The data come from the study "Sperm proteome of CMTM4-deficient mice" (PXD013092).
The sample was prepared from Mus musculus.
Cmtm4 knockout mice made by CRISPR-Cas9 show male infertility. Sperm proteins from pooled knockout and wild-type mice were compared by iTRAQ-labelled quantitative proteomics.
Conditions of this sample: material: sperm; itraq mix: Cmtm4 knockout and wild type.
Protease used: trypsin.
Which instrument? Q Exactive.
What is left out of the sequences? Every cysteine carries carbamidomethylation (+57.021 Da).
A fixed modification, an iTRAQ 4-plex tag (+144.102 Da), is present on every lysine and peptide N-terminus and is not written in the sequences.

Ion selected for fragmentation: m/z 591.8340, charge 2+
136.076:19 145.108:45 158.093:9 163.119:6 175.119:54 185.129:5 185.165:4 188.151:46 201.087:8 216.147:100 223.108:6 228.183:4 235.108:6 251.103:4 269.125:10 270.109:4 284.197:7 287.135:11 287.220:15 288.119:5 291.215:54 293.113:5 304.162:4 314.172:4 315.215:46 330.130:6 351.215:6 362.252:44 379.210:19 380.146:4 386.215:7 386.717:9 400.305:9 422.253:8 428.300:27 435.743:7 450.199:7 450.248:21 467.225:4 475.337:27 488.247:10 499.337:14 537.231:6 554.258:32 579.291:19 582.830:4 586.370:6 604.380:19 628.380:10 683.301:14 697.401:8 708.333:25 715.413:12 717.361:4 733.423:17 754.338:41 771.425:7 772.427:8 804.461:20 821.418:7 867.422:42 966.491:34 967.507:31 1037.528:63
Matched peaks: 291.215 (y1), 362.252 (y2), 475.337 (y3), 604.380 (y4), 733.423 (y5), 804.461 (y6), 216.147 (b1), 379.210 (b2), 450.248 (b3), 579.291 (b4), 708.333 (b5), 821.418 (b6), 586.370 (y4-H2O), 715.413 (y5-H2O), 188.151 (a1), 351.215 (a2), 422.253 (a3), 582.830 (prec-H2O(2+)), 185.129 (internal LA), 201.087 (internal AE), 235.108 (internal YA), 314.172 (internal ELA), 330.130 (internal AEE), 136.076 (immonium Y), 145.108 (intact tag)
Match: AYAEELAK (near certain)
Formula: C48[13C]6H87N11[15N]2O16; Calculated mass: 1181.6536 Da; Precursor error: -0.1 ppm; Bond coverage: 7 of 7; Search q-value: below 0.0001; Precursor neutral mass: 1181.653 Da